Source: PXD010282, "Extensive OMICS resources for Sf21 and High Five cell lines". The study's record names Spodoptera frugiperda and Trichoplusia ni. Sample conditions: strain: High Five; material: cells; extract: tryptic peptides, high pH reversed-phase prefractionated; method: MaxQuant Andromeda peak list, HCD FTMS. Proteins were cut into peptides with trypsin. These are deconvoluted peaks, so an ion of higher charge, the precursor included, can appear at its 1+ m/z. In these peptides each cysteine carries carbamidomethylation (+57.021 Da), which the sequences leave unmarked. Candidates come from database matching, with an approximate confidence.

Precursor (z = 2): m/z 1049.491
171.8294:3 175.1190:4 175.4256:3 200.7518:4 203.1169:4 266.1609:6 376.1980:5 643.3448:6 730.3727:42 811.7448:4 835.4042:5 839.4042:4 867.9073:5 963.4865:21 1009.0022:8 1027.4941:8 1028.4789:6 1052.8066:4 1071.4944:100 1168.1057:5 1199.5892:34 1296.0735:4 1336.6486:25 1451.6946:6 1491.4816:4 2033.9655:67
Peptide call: AIDM(ox)SIDHKPEDSPELER - 0.90
Molecular formula: C87H140N24O34S
Theoretical neutral mass: 2096.9684 Da
Intensity explained: 64%
Bonds covered: 6 of 17
From protein: protein-serine/threonine phosphatase (LOC113505975, A0A7E5WWV2)
Location: 485-502
Observed mass: 2096.967 Da
Identified fragments: 175.1190 = y1, 266.1609 = internal HK, 643.3448 = y5, 730.3727 = y6, 963.4865 = b9-CH4SO, 1027.4941 = b9, 1071.4944 = y9, 1199.5892 = y10, 1336.6486 = y11